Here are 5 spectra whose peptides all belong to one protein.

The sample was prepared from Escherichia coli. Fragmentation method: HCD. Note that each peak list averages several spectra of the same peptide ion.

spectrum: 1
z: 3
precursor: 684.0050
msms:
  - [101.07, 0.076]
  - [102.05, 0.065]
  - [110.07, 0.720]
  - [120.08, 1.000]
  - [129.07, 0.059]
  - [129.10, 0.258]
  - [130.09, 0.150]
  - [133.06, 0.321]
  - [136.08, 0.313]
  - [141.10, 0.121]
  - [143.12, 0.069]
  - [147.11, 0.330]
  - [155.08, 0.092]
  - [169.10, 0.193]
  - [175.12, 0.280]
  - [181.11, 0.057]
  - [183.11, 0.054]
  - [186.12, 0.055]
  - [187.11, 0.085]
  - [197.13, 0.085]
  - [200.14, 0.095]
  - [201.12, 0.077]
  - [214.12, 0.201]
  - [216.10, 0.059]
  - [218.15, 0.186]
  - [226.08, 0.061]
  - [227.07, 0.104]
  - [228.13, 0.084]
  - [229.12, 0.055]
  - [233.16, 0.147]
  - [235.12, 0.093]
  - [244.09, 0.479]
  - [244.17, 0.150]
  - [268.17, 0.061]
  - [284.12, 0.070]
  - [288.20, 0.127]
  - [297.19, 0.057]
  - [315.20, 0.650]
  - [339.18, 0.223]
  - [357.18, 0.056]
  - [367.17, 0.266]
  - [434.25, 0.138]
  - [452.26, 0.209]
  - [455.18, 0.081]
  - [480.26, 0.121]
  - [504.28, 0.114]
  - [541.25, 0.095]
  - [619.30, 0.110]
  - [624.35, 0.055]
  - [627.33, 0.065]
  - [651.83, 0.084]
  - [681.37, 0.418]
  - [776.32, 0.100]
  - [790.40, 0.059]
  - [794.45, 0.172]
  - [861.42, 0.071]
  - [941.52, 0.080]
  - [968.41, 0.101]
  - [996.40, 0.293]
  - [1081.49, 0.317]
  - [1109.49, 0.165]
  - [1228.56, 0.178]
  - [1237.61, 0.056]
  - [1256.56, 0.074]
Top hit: DQLNPGEYGLFLGTAHPAK and a sodium ion in place of a proton (+21.982 Da), position not fixed by the fragments
Reliability: firm, 99%
Labelled peaks: 120.08 [F immonium], 110.07 [H immonium], 315.20 [y_3], 244.09 [b_2], 681.37 [y_7], 147.11 [y_1], 1081.49 [a_10], 136.08 [Y immonium], 996.40 [b_9], 367.17 [internal GTAH], 129.10 [y_1-H2O], 452.26 [y_4], 169.10 [internal PA], 218.15 [y_2], 1228.56 [a_11], 794.45 [y_8], 1109.49 [b_10], 130.09 [y_1-NH3], 434.25 [y_4-H2O], 141.10 [internal PA-CO], 227.07 [b_2-NH3], 968.41 [a_9], 776.32 [b_7], 200.14 [y_2-H2O], 235.12 [internal HP], 155.08 [internal PG], 228.13 [internal LN], 941.52 [y_9], 201.12 [y_2-NH3], 101.07 [Q immonium], 1256.56 [b_11], 226.08 [b_2-H2O], 790.40 [y_15²⁺], 216.10 [a_2], 297.19 [y_3-H2O], 357.18 [b_3], 624.35 [y_6]

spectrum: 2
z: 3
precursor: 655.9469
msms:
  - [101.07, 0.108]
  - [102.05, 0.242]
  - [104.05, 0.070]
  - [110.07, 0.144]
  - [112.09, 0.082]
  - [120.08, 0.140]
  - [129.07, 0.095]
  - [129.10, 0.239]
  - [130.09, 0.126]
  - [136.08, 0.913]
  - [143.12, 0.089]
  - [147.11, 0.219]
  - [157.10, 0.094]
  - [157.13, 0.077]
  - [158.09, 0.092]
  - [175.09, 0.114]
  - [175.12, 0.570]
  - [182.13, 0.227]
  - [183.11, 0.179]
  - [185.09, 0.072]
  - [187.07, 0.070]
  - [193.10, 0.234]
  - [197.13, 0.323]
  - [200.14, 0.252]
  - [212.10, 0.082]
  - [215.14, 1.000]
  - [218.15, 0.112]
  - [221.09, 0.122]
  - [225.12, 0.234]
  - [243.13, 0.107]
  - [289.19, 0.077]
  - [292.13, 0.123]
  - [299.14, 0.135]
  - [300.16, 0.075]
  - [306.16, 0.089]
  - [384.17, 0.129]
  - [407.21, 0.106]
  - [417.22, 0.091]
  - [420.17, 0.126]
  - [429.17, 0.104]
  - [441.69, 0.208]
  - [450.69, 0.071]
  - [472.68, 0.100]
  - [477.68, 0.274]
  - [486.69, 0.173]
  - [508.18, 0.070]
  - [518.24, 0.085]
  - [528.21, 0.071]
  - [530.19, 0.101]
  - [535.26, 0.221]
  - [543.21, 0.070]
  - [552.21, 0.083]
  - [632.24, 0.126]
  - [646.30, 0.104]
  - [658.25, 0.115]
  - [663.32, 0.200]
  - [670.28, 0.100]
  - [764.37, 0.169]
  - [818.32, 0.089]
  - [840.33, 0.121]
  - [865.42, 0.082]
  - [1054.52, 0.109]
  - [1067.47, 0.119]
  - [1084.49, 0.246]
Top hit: ELGYAAVDDETTQQTMR with a potassium ion in place of a proton (+37.956 Da) (unlocalised)
Reliability: firm, 99%
Labelled peaks: 215.14 [a_2], 136.08 [Y immonium], 175.12 [y_1], 102.05 [a_1], 225.12 [b_2-H2O], 193.10 [internal GY-CO], 535.26 [y_4], 663.32 [y_5], 764.37 [y_6], 292.13 [internal GYA], 221.09 [internal GY], 101.07 [Q immonium], 243.13 [b_2], 407.21 [y_3], 646.30 [y_5-NH3], 158.09 [y_1-NH3], 306.16 [y_2], 518.24 [y_4-NH3], 112.09 [R-NH3 immonium], 865.42 [y_7], 300.16 [b_3], 104.05 [M immonium]

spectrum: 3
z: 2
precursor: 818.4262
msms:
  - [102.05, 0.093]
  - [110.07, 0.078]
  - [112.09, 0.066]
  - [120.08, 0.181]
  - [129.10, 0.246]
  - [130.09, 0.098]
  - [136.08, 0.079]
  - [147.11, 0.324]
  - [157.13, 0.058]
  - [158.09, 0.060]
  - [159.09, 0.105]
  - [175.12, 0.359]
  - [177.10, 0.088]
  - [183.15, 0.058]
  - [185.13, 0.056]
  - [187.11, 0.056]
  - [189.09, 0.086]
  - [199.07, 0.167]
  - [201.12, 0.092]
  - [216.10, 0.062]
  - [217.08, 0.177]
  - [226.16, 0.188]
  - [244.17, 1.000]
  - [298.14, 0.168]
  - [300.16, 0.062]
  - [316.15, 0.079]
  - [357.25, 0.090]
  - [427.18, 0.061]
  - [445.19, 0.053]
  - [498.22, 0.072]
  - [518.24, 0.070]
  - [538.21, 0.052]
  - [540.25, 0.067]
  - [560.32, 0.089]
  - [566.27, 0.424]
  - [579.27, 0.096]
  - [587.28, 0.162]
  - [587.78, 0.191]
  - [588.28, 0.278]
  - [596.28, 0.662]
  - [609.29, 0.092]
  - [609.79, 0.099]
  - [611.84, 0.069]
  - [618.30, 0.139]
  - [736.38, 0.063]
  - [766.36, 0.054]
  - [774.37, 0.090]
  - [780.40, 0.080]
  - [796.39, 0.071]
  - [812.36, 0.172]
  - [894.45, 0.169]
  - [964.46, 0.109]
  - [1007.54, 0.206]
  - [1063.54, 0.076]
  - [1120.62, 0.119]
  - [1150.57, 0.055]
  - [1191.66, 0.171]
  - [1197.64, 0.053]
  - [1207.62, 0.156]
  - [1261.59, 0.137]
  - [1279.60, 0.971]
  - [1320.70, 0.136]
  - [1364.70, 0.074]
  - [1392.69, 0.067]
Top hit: ESVEAILGETLDLPK plus a sodium ion in place of a proton (+21.982 Da), site not determined
Reliability: firm, 99%
Labelled peaks: 244.17 [y_2], 1279.60 [b_12], 147.11 [y_1], 129.10 [y_1-H2O], 1007.54 [y_9], 226.16 [y_2-H2O], 217.08 [b_2], 1191.66 [y_11], 894.45 [y_8], 298.14 [b_3-H2O], 199.07 [b_2-H2O], 1261.59 [b_12-H2O], 1320.70 [y_12], 1120.62 [y_10], 130.09 [y_1-NH3], 102.05 [a_1], 357.25 [y_3], 189.09 [a_2], 316.15 [b_3], 1364.70 [a_13], 498.22 [b_5-H2O], 1392.69 [b_13], 300.16 [internal VEA], 427.18 [b_4-H2O], 157.13 [internal AI-CO], 185.13 [internal AI], 187.11 [internal SV], 445.19 [b_4]

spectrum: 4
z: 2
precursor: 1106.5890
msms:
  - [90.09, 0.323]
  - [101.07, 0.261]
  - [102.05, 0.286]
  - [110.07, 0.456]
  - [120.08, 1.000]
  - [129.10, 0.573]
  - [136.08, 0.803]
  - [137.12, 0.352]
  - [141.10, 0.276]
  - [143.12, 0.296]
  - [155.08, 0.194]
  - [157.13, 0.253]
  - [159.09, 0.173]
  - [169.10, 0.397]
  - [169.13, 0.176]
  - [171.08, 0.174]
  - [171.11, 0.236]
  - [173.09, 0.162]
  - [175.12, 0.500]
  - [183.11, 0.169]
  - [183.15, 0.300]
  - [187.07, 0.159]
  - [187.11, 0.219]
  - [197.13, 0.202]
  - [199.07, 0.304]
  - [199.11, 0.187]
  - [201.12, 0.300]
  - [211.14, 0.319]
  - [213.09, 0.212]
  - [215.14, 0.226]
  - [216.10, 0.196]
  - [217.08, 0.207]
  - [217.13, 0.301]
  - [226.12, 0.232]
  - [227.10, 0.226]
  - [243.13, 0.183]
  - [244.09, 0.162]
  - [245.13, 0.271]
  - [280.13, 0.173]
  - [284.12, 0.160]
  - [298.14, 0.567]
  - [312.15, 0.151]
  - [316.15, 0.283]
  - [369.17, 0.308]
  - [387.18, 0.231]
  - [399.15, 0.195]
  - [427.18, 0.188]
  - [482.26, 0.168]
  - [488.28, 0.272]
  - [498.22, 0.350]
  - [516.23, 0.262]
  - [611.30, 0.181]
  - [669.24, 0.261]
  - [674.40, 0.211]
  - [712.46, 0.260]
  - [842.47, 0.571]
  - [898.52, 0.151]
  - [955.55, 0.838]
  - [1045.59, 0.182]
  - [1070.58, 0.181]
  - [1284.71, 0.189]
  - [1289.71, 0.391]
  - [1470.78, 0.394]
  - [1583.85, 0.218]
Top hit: ESVEAILGETLDLPKELAER
Reliability: firm, 99%
Labelled peaks: 955.55 [y_8], 842.47 [y_7], 298.14 [b_3-H2O], 175.12 [y_1], 1470.78 [y_13], 498.22 [b_5-H2O], 199.07 [b_2-H2O], 102.05 [a_1], 316.15 [b_3], 488.28 [y_4], 516.23 [b_5], 387.18 [internal SVEA], 1583.85 [y_14], 217.08 [b_2], 1284.71 [y_11], 427.18 [b_4-H2O], 1070.58 [y_9], 611.30 [b_6-H2O]

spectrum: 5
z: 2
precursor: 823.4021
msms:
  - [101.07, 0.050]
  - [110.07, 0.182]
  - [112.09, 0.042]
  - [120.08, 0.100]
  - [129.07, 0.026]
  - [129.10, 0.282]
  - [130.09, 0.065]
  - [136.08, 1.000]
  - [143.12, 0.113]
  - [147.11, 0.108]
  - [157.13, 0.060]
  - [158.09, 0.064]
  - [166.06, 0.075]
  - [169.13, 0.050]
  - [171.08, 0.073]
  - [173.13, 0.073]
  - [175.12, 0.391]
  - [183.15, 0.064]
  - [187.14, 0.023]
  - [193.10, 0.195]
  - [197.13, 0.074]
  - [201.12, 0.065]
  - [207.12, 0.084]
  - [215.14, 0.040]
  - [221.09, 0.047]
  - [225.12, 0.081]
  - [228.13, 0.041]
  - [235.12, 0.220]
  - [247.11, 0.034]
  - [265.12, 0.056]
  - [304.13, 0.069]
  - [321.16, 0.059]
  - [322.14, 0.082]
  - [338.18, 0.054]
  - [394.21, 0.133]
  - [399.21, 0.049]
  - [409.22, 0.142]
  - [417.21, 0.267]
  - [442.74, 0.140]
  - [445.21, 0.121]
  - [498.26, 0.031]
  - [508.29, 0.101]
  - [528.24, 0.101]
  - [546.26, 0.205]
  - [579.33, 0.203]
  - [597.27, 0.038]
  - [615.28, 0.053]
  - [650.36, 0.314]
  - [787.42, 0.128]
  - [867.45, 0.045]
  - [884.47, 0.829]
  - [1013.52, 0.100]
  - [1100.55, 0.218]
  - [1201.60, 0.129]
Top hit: E(pyro)LGYTSEPHAAVAYR
Reliability: firm, 99%
Labelled peaks: 136.08 [Y immonium], 884.47 [y_8], 175.12 [y_1], 650.36 [y_6], 417.21 [a_4], 235.12 [internal PH], 1100.55 [y_10], 546.26 [b_5], 579.33 [y_5], 193.10 [internal GY-CO], 110.07 [H immonium], 409.22 [y_3], 442.74 [y_8²⁺], 394.21 [y_7²⁺], 1201.60 [y_11], 787.42 [y_7], 445.21 [b_4], 508.29 [y_4], 528.24 [b_5-H2O], 1013.52 [y_9], 207.12 [internal PH-CO], 322.14 [internal GYT], 225.12 [b_2], 197.13 [a_2], 304.13 [internal GYT-H2O], 158.09 [y_1-NH3], 321.16 [y_2-NH3], 265.12 [internal YT], 338.18 [y_2], 615.28 [b_6-H2O], 221.09 [internal GY], 867.45 [y_8-NH3], 112.09 [R-NH3 immonium], 247.11 [internal YT-H2O], 498.26 [y_9-H2O²⁺]

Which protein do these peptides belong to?
Threonine synthase (thrC, P00934).

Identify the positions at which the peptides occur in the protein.
ELGYAAVDDETTQQTMR (325-341), ELGYTSEPHAAVAYR (345-359), DQLNPGEYGLFLGTAHPAK (363-381), ESVEAILGETLDLPK (384-398), ESVEAILGETLDLPKELAER (384-403).

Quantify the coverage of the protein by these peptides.
Coverage by residue: 71 of 428 (17%).